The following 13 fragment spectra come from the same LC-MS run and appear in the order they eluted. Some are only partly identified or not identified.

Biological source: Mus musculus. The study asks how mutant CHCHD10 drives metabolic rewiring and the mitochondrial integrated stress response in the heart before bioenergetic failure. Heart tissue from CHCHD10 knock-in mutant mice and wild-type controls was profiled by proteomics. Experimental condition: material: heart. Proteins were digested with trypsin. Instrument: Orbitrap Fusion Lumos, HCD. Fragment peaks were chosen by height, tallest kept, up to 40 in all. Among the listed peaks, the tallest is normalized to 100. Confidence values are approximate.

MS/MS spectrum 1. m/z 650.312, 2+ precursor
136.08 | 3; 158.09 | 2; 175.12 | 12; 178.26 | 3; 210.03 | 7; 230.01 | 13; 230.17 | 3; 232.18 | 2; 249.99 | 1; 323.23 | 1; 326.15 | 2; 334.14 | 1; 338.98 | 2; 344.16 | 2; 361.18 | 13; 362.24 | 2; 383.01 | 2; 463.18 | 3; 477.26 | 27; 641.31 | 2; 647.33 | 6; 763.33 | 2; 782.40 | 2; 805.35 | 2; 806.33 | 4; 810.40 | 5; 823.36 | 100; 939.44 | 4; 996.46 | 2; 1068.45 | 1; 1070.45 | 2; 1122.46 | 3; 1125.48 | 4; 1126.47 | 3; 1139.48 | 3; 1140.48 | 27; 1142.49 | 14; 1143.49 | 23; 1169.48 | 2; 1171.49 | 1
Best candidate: (+304.21)-GDP(+15.99)GYEGER, likely, 75%; none of these, long shot, 25%
Peaks accounted for:
136.08 | 3 (imm. Y); 158.09 | 2 (y1-NH3); 175.12 | 12 (y1); 178.26 | 3 (?); 210.03 | 7 (?); 230.01 | 13 (?); 230.17 | 3 (?); 232.18 | 2 (?); 249.99 | 1 (?); 323.23 | 1 (?); 326.15 | 2 (?); 334.14 | 1 (internal P(+15.99)GY); 338.98 | 2 (?); 344.16 | 2 (y3-NH3); 361.18 | 13 (y3); 362.24 | 2 (b1); 383.01 | 2 (?); 463.18 | 3 (internal P(+15.99)GYE); 477.26 | 27 (b2); 641.31 | 2 (precursor-H2O++); 647.33 | 6 (b4); 763.33 | 2 (?); 782.40 | 2 (a5); 805.35 | 2 (y7-H2O); 806.33 | 4 (y7-NH3); 810.40 | 5 (b5); 823.36 | 100 (y7); 939.44 | 4 (b6); 996.46 | 2 (b7); 1068.45 | 1 (?); 1070.45 | 2 (?); 1122.46 | 3 (?); 1125.48 | 4 (?); 1126.47 | 3 (?); 1139.48 | 3 (?); 1140.48 | 27 (?); 1142.49 | 14 (?); 1143.49 | 23 (?); 1169.48 | 2 (?); 1171.49 | 1 (?)

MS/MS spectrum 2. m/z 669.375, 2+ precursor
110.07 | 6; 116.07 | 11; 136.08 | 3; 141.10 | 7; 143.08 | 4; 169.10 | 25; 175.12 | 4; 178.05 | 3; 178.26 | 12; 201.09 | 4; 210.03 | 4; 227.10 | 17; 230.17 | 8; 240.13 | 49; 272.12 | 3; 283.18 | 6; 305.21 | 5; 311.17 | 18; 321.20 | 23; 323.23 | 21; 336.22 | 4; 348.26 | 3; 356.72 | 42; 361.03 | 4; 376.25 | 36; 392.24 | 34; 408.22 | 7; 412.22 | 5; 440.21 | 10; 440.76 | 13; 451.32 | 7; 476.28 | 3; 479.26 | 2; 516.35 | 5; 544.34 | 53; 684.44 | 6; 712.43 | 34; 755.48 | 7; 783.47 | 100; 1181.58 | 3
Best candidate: (+304.21)-APAPAAPAAAEP, very likely, 90%
Protein's organism: Mus musculus | Residues the ladder does not order: P2-A3, P4-A5, P7-E11
Peaks accounted for:
110.07 | 6 (?); 116.07 | 11 (y1); 136.08 | 3 (?); 141.10 | 7 (internal PA-CO); 143.08 | 4 (internal AA); 169.10 | 25 (internal PA); 175.12 | 4 (?); 178.05 | 3 (?); 178.26 | 12 (?); 201.09 | 4 (internal AE); 210.03 | 4 (?); 227.10 | 17 (y2-H2O); 230.17 | 8 (?); 240.13 | 49 (internal APA); 272.12 | 3 (internal AAE); 283.18 | 6 (?); 305.21 | 5 (cleaved tag); 311.17 | 18 (internal APAA); 321.20 | 23 (?); 323.23 | 21 (?); 336.22 | 4 (?); 348.26 | 3 (a1); 356.72 | 42 (?); 361.03 | 4 (?); 376.25 | 36 (b1); 392.24 | 34 (?); 408.22 | 7 (internal PAPAA); 412.22 | 5 (?); 440.21 | 10 (y5-H2O); 440.76 | 13 (?); 451.32 | 7 (?); 476.28 | 3 (?); 479.26 | 2 (internal PAAPAA); 516.35 | 5 (a3); 544.34 | 53 (b3); 684.44 | 6 (a5); 712.43 | 34 (b5); 755.48 | 7 (a6); 783.47 | 100 (b6); 1181.58 | 3 (?)

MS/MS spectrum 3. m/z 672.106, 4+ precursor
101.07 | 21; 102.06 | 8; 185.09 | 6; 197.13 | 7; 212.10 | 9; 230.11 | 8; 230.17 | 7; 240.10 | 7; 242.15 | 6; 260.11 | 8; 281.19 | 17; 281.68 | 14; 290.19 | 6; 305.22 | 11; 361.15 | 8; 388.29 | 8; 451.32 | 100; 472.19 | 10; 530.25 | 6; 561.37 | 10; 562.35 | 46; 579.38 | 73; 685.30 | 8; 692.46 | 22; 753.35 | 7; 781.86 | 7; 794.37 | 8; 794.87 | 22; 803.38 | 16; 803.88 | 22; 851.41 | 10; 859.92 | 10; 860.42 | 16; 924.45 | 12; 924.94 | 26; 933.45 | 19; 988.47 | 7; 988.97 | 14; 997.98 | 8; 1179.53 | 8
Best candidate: QTMQVDEHARPQTTLEQLQK(+304.21), very likely, 90%
Protein's organism: Mus musculus | Residues the ladder does not order: Q1-T2, Q4-E16
Peaks accounted for:
101.07 | 21 (a1); 102.06 | 8 (imm. E); 185.09 | 6 (?); 197.13 | 7 (?); 212.10 | 9 (b2-H2O); 230.11 | 8 (b2); 230.17 | 7 (?); 240.10 | 7 (?); 242.15 | 6 (internal QL); 260.11 | 8 (internal MQ); 281.19 | 17 (?); 281.68 | 14 (y2-NH3++); 290.19 | 6 (y2++); 305.22 | 11 (cleaved tag); 361.15 | 8 (b3); 388.29 | 8 (?); 451.32 | 100 (y1); 472.19 | 10 (b4-NH3); 530.25 | 6 (?); 561.37 | 10 (y2-H2O); 562.35 | 46 (y2-NH3); 579.38 | 73 (y2); 685.30 | 8 (b6-H2O); 692.46 | 22 (y3); 753.35 | 7 (b13-NH3++); 781.86 | 7 (?); 794.37 | 8 (?); 794.87 | 22 (?); 803.38 | 16 (b14-H2O++); 803.88 | 22 (b14-NH3++); 851.41 | 10 (?); 859.92 | 10 (b15-H2O++); 860.42 | 16 (b15-NH3++); 924.45 | 12 (b16-H2O++); 924.94 | 26 (b16-NH3++); 933.45 | 19 (b16++); 988.47 | 7 (b17-H2O++); 988.97 | 14 (b17-NH3++); 997.98 | 8 (?); 1179.53 | 8 (b10-NH3)

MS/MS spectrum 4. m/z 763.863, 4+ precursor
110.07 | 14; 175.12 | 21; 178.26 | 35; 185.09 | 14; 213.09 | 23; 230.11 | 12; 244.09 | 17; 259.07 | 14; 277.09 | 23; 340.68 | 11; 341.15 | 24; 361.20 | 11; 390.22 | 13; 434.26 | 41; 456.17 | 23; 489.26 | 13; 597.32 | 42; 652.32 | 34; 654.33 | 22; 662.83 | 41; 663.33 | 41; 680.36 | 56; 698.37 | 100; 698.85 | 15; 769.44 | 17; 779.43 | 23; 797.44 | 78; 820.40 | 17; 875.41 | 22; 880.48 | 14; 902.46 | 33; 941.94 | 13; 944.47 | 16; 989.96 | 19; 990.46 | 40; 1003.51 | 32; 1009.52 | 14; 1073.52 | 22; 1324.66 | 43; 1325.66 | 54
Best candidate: (+304.21)-EYTVM(+15.99)EPDQDGAAPSHTHIYQWR selected as M+1, near certain, 98%
Protein's organism: Mus musculus | Residues the ladder does not order: P7-A13, P14-H16, H18-I19
Peaks accounted for:
110.07 | 14 (imm. H); 175.12 | 21 (y1); 178.26 | 35 (?); 185.09 | 14 (internal PS); 213.09 | 23 (internal PD); 230.11 | 12 (?); 244.09 | 17 (internal DQ); 259.07 | 14 (internal M(+15.99)E-H2O); 277.09 | 23 (internal M(+15.99)E); 340.68 | 11 (?); 341.15 | 24 (internal PDQ); 361.20 | 11 (y2); 390.22 | 13 (?); 434.26 | 41 (b1); 456.17 | 23 (internal PDQD); 489.26 | 13 (y3); 597.32 | 42 (b2); 652.32 | 34 (y4); 654.33 | 22 (?); 662.83 | 41 (y10++); 663.33 | 41 (y10++ isotope); 680.36 | 56 (b3-H2O); 698.37 | 100 (b3); 698.85 | 15 (?); 769.44 | 17 (a4); 779.43 | 23 (b4-H2O); 797.44 | 78 (b4); 820.40 | 17 (?); 875.41 | 22 (y15-NH3++); 880.48 | 14 (b5-CH4SO); 902.46 | 33 (y6); 941.94 | 13 (?); 944.47 | 16 (b5); 989.96 | 19 (y17++); 990.46 | 40 (y17++ isotope); 1003.51 | 32 (y7); 1009.52 | 14 (b6-CH4SO); 1073.52 | 22 (b6); 1324.66 | 43 (y10); 1325.66 | 54 (y10 isotope)

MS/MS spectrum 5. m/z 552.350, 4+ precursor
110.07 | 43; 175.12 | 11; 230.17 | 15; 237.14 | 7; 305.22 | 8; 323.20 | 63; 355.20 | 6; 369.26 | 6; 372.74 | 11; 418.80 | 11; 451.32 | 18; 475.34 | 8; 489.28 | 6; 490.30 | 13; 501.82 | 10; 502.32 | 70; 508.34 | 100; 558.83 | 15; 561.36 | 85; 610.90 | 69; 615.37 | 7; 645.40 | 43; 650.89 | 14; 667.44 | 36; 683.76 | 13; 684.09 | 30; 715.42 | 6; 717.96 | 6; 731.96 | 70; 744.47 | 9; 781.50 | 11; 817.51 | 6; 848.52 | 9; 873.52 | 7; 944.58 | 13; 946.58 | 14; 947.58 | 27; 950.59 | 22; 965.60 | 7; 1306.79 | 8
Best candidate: (+304.21)-K(+304.21)VLGDVIEVHGK(+304.21), near certain, 99%
Protein's organism: Mus musculus | Residues the ladder does not order: G4-D5
Peaks accounted for:
110.07 | 43 (imm. H); 175.12 | 11 (?); 230.17 | 15 (?); 237.14 | 7 (internal VH); 305.22 | 8 (cleaved tag); 323.20 | 63 (y3++); 355.20 | 6 (?); 369.26 | 6 (b1++); 372.74 | 11 (y4++); 418.80 | 11 (b2++); 451.32 | 18 (y1); 475.34 | 8 (b3++); 489.28 | 6 (?); 490.30 | 13 (?); 501.82 | 10 (?); 502.32 | 70 (?); 508.34 | 100 (y2); 558.83 | 15 (?); 561.36 | 85 (b5++); 610.90 | 69 (b6++); 615.37 | 7 (?); 645.40 | 43 (y3); 650.89 | 14 (?); 667.44 | 36 (b7++); 683.76 | 13 (?); 684.09 | 30 (?); 715.42 | 6 (?); 717.96 | 6 (?); 731.96 | 70 (b8++); 744.47 | 9 (y4); 781.50 | 11 (b9++); 817.51 | 6 (?); 848.52 | 9 (?); 873.52 | 7 (y5); 944.58 | 13 (?); 946.58 | 14 (?); 947.58 | 27 (?); 950.59 | 22 (?); 965.60 | 7 (?); 1306.79 | 8 (?)

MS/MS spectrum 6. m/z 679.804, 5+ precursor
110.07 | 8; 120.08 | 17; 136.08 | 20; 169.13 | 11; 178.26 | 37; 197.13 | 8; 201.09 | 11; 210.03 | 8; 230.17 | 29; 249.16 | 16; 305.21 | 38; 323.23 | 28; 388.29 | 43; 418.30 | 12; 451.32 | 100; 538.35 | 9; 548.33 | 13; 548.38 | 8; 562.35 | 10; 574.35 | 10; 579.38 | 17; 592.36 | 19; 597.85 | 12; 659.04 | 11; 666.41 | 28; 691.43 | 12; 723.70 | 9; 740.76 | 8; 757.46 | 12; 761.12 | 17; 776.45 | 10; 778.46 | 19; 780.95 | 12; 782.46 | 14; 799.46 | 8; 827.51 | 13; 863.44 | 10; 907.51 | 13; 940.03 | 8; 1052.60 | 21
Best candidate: (+304.21)-ISSVSEVM(+15.99)K(+304.21)DSK(+304.21)LPVAQSQK(+304.21) selected as M+1, likely, 80%; (+304.21)-ISSVSEVMK(+304.21)DSK(+304.21)LP(+15.99)VAQSQK(+304.21) selected as M+1, long shot, 10%
Protein's organism: Mus musculus
Peaks accounted for, assuming the first:
110.07 | 8 (?); 120.08 | 17 (?); 136.08 | 20 (?); 169.13 | 11 (?); 178.26 | 37 (?); 197.13 | 8 (?); 201.09 | 11 (?); 210.03 | 8 (?); 230.17 | 29 (?); 249.16 | 16 (?); 305.21 | 38 (cleaved tag); 323.23 | 28 (?); 388.29 | 43 (?); 418.30 | 12 (b1); 451.32 | 100 (y1); 538.35 | 9 (?); 548.33 | 13 (?); 548.38 | 8 (?); 562.35 | 10 (y2-NH3); 574.35 | 10 (b3-H2O); 579.38 | 17 (y2); 592.36 | 19 (b3); 597.85 | 12 (?); 659.04 | 11 (?); 666.41 | 28 (y3); 691.43 | 12 (b4); 723.70 | 9 (?); 740.76 | 8 (b12+++); 757.46 | 12 (?); 761.12 | 17 (?); 776.45 | 10 (?); 778.46 | 19 (b5); 780.95 | 12 (?); 782.46 | 14 (?); 799.46 | 8 (?); 827.51 | 13 (?); 863.44 | 10 (?); 907.51 | 13 (b6); 940.03 | 8 (?); 1052.60 | 21 (?)

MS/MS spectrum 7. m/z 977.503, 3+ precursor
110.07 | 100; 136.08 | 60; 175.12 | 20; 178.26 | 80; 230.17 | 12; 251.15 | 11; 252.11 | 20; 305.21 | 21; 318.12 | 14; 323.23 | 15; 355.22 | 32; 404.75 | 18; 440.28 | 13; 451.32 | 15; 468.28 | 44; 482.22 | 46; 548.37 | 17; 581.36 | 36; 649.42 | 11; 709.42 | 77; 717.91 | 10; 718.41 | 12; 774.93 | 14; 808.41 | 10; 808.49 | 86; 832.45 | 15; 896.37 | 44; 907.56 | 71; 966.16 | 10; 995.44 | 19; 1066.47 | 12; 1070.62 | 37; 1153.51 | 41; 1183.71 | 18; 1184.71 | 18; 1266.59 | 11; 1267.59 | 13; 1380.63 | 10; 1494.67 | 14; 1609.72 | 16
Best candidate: (+304.21)-YIQVVYLHNNNISAVGQNDFC(+57.02)R selected as M+2, very likely, 95%
Protein's organism: Mus musculus | Residues the ladder does not order: H8-N9, G16-D19, F20-C21
Peaks accounted for:
110.07 | 100 (imm. H); 136.08 | 60 (imm. Y); 175.12 | 20 (y1); 178.26 | 80 (?); 230.17 | 12 (?); 251.15 | 11 (internal LH); 252.11 | 20 (internal HN); 305.21 | 21 (cleaved tag); 318.12 | 14 (y2-NH3); 323.23 | 15 (?); 355.22 | 32 (?); 404.75 | 18 (?); 440.28 | 13 (a1); 451.32 | 15 (?); 468.28 | 44 (b1); 482.22 | 46 (y3); 548.37 | 17 (?); 581.36 | 36 (b2); 649.42 | 11 (?); 709.42 | 77 (b3); 717.91 | 10 (b9++); 718.41 | 12 (b9++ isotope); 774.93 | 14 (b10++); 808.41 | 10 (?); 808.49 | 86 (b4); 832.45 | 15 (?); 896.37 | 44 (y7); 907.56 | 71 (b5); 966.16 | 10 (?); 995.44 | 19 (y8); 1066.47 | 12 (y9); 1070.62 | 37 (b6); 1153.51 | 41 (y10); 1183.71 | 18 (b7); 1184.71 | 18 (b7 isotope); 1266.59 | 11 (y11); 1267.59 | 13 (y11 isotope); 1380.63 | 10 (y12); 1494.67 | 14 (y13); 1609.72 | 16 (?)

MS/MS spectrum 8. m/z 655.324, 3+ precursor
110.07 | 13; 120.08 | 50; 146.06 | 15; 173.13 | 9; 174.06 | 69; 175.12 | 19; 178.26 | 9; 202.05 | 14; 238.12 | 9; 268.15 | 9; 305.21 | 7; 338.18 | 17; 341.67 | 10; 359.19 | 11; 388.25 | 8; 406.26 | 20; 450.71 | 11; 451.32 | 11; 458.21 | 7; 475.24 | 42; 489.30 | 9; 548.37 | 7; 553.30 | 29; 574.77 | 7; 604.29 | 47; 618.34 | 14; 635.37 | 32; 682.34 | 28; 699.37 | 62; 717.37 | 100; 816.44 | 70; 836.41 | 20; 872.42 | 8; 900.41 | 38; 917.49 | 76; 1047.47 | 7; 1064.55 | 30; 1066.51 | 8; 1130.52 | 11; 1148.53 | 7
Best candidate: (+304.21)-TM(+15.99)EW(+31.99)FTVLEHYR, very likely, 90%
Protein's organism: Mus musculus | Residues the ladder does not order: none
Peaks accounted for:
110.07 | 13 (imm. H); 120.08 | 50 (imm. F); 146.06 | 15 (?); 173.13 | 9 (?); 174.06 | 69 (?); 175.12 | 19 (y1); 178.26 | 9 (?); 202.05 | 14 (?); 238.12 | 9 (y3++); 268.15 | 9 (?); 305.21 | 7 (cleaved tag); 338.18 | 17 (y2); 341.67 | 10 (?); 359.19 | 11 (y5++); 388.25 | 8 (?); 406.26 | 20 (b1); 450.71 | 11 (?); 451.32 | 11 (?); 458.21 | 7 (y3-NH3); 475.24 | 42 (y3); 489.30 | 9 (b2-CH4SO); 548.37 | 7 (?); 553.30 | 29 (b2); 574.77 | 7 (?); 604.29 | 47 (y4); 618.34 | 14 (b3-CH4SO); 635.37 | 32 (?); 682.34 | 28 (b3); 699.37 | 62 (?); 717.37 | 100 (y5); 816.44 | 70 (y6); 836.41 | 20 (b4-CH4SO); 872.42 | 8 (a4); 900.41 | 38 (b4); 917.49 | 76 (y7); 1047.47 | 7 (b5); 1064.55 | 30 (y8); 1066.51 | 8 (?); 1130.52 | 11 (b6-H2O); 1148.53 | 7 (b6)

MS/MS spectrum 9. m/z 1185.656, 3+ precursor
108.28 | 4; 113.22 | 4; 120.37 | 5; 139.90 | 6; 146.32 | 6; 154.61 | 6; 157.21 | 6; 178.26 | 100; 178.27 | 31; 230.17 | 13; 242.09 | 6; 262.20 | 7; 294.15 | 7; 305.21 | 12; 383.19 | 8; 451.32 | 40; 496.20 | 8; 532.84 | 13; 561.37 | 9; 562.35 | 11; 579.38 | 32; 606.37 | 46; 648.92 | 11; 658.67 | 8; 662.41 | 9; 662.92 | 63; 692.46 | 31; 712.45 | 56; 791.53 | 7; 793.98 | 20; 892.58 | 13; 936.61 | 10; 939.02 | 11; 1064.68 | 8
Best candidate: (+304.21)-AK(+304.21)QQFLVYC(+57.02)EIDGSGNGWTVLQK(+304.21) selected as M+1, very likely, 90%; (+304.21)-AK(+304.21)QQFLVYC(+57.02)EIDGSGN(+0.98)GWTVLQK(+304.21), long shot, 5%
Protein's organism: Mus musculus | Residues the ladder does not order: A1-Q3, C9-W18
Peaks accounted for, assuming the first:
108.28 | 4 (?); 113.22 | 4 (?); 120.37 | 5 (?); 139.90 | 6 (?); 146.32 | 6 (?); 154.61 | 6 (?); 157.21 | 6 (?); 178.26 | 100 (?); 178.27 | 31 (?); 230.17 | 13 (?); 242.09 | 6 (?); 262.20 | 7 (?); 294.15 | 7 (?); 305.21 | 12 (cleaved tag); 383.19 | 8 (?); 451.32 | 40 (y1); 496.20 | 8 (?); 532.84 | 13 (b4++); 561.37 | 9 (y2-H2O); 562.35 | 11 (y2-NH3); 579.38 | 32 (y2); 606.37 | 46 (b5++); 648.92 | 11 (?); 658.67 | 8 (?); 662.41 | 9 (?); 662.92 | 63 (b6++); 692.46 | 31 (y3); 712.45 | 56 (b7++); 791.53 | 7 (y4); 793.98 | 20 (b8++); 892.58 | 13 (y5); 936.61 | 10 (b3); 939.02 | 11 (?); 1064.68 | 8 (b4)

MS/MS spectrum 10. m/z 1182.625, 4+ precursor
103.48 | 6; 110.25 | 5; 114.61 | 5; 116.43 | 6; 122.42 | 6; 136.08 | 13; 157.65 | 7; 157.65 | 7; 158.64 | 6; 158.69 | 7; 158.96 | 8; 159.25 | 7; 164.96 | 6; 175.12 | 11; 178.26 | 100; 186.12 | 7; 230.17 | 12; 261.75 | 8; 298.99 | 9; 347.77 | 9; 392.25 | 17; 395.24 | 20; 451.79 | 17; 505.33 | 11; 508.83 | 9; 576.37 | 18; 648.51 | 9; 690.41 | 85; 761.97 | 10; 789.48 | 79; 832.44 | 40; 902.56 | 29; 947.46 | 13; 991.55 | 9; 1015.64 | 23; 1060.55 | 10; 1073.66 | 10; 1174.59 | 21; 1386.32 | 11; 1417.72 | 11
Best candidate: (+304.21)-SLANVILGGYGTTSTAGGK(+304.21)PMEISGTHTEINLDNAVEMIR selected as M+1, very likely, 90%
Protein's organism: Mus musculus | Residues the ladder does not order: G8-I30, N34-I39
Peaks accounted for:
103.48 | 6 (?); 110.25 | 5 (?); 114.61 | 5 (?); 116.43 | 6 (?); 122.42 | 6 (?); 136.08 | 13 (imm. Y); 157.65 | 7 (?); 157.65 | 7 (?); 158.64 | 6 (?); 158.69 | 7 (?); 158.96 | 8 (?); 159.25 | 7 (?); 164.96 | 6 (?); 175.12 | 11 (y1); 178.26 | 100 (?); 186.12 | 7 (?); 230.17 | 12 (?); 261.75 | 8 (?); 298.99 | 9 (?); 347.77 | 9 (?); 392.25 | 17 (b1); 395.24 | 20 (?); 451.79 | 17 (?); 505.33 | 11 (b2); 508.83 | 9 (?); 576.37 | 18 (b3); 648.51 | 9 (?); 690.41 | 85 (b4); 761.97 | 10 (?); 789.48 | 79 (b5); 832.44 | 40 (y7); 902.56 | 29 (b6); 947.46 | 13 (y8); 991.55 | 9 (?); 1015.64 | 23 (b7); 1060.55 | 10 (y9); 1073.66 | 10 (?); 1174.59 | 21 (y10); 1386.32 | 11 (?); 1417.72 | 11 (?)

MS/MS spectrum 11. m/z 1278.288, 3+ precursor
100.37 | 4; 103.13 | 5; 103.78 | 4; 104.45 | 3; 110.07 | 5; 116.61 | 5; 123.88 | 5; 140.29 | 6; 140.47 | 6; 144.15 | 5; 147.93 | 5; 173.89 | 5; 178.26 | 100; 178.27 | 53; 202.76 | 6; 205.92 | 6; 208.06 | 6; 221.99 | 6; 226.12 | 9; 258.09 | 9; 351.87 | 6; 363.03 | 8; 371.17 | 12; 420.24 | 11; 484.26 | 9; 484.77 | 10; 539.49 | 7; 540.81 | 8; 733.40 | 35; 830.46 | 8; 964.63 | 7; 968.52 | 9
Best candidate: (+304.21)-DIAEPHIPC(+57.02)LMPEYFEPQIEDVSEAALEER selected as M+1, toss-up, 60%; none of these, toss-up, 40%
Peaks accounted for:
100.37 | 4 (?); 103.13 | 5 (?); 103.78 | 4 (?); 104.45 | 3 (?); 110.07 | 5 (imm. H); 116.61 | 5 (?); 123.88 | 5 (?); 140.29 | 6 (?); 140.47 | 6 (?); 144.15 | 5 (?); 147.93 | 5 (?); 173.89 | 5 (?); 178.26 | 100 (?); 178.27 | 53 (?); 202.76 | 6 (?); 205.92 | 6 (?); 208.06 | 6 (?); 221.99 | 6 (?); 226.12 | 9 (?); 258.09 | 9 (?); 351.87 | 6 (?); 363.03 | 8 (?); 371.17 | 12 (?); 420.24 | 11 (b1); 484.26 | 9 (b6++); 484.77 | 10 (b6++ isotope); 539.49 | 7 (?); 540.81 | 8 (b7++); 733.40 | 35 (b4); 830.46 | 8 (b5); 964.63 | 7 (?); 968.52 | 9 (?)

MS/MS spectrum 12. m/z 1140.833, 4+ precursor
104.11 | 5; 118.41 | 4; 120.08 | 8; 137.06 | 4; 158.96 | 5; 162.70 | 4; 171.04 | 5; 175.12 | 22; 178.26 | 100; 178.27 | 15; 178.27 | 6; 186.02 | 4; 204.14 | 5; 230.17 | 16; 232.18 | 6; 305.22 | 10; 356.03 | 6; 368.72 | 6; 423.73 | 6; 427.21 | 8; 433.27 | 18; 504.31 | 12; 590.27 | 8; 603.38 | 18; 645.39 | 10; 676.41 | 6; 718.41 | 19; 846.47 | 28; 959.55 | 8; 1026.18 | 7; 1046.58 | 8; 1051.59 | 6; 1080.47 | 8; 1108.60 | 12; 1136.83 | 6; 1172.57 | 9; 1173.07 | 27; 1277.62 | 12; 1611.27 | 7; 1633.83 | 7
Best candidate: (+304.21)-QAVDQISSGFFSPK(+304.21)DPDC(+57.02)FK(+304.21)DVVNMLMYHDR selected as M+1, very likely, 90%
Protein's organism: Mus musculus | Residues the ladder does not order: S8-D15, P16-D21, V22-M27, H29-D30
Peaks accounted for:
104.11 | 5 (?); 118.41 | 4 (?); 120.08 | 8 (imm. F); 137.06 | 4 (?); 158.96 | 5 (?); 162.70 | 4 (?); 171.04 | 5 (?); 175.12 | 22 (y1); 178.26 | 100 (?); 178.27 | 15 (?); 178.27 | 6 (?); 186.02 | 4 (?); 204.14 | 5 (?); 230.17 | 16 (?); 232.18 | 6 (?); 305.22 | 10 (cleaved tag); 356.03 | 6 (?); 368.72 | 6 (?); 423.73 | 6 (?); 427.21 | 8 (y3); 433.27 | 18 (b1); 504.31 | 12 (b2); 590.27 | 8 (y4); 603.38 | 18 (b3); 645.39 | 10 (internal PK(+304.21)D); 676.41 | 6 (?); 718.41 | 19 (b4); 846.47 | 28 (b5); 959.55 | 8 (b6); 1026.18 | 7 (?); 1046.58 | 8 (b7); 1051.59 | 6 (?); 1080.47 | 8 (?); 1108.60 | 12 (b15++); 1136.83 | 6 (?); 1172.57 | 9 (y16++); 1173.07 | 27 (y16++ isotope); 1277.62 | 12 (y10); 1611.27 | 7 (?); 1633.83 | 7 (?)

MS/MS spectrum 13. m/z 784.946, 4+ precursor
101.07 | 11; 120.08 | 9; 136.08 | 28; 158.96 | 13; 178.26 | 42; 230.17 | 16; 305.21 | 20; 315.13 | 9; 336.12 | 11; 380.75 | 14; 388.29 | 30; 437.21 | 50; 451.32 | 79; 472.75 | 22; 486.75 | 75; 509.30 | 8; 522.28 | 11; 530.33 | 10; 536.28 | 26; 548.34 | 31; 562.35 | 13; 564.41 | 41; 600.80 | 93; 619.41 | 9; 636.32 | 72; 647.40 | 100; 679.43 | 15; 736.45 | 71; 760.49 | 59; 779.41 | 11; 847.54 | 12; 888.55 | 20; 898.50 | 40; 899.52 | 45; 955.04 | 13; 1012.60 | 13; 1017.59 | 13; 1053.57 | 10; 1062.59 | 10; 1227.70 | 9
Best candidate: (+304.21)-VGSVLQEGC(+57.02)EK(+304.21)ISQLYGDLK(+304.21) selected as M+1, near certain, 99%
Protein's organism: Mus musculus | Residues the ladder does not order: V1-S3, G8-K11, S13-Q14
Peaks accounted for:
101.07 | 11 (imm. Q); 120.08 | 9 (?); 136.08 | 28 (imm. Y); 158.96 | 13 (?); 178.26 | 42 (?); 230.17 | 16 (?); 305.21 | 20 (cleaved tag); 315.13 | 9 (internal QEG); 336.12 | 11 (internal YGD); 380.75 | 14 (?); 388.29 | 30 (?); 437.21 | 50 (?); 451.32 | 79 (y1); 472.75 | 22 (?); 486.75 | 75 (?); 509.30 | 8 (?); 522.28 | 11 (?); 530.33 | 10 (b3-H2O); 536.28 | 26 (?); 548.34 | 31 (b3); 562.35 | 13 (internal EK(+304.21)); 564.41 | 41 (y2); 600.80 | 93 (?); 619.41 | 9 (a4); 636.32 | 72 (?); 647.40 | 100 (b4); 679.43 | 15 (y3); 736.45 | 71 (y4); 760.49 | 59 (b5); 779.41 | 11 (internal GC(+57.02)EK(+304.21)); 847.54 | 12 (?); 888.55 | 20 (b6); 898.50 | 40 (b11++); 899.52 | 45 (y5); 955.04 | 13 (b12++); 1012.60 | 13 (y6); 1017.59 | 13 (b7); 1053.57 | 10 (b14-H2O++); 1062.59 | 10 (b14++); 1227.70 | 9 (y8)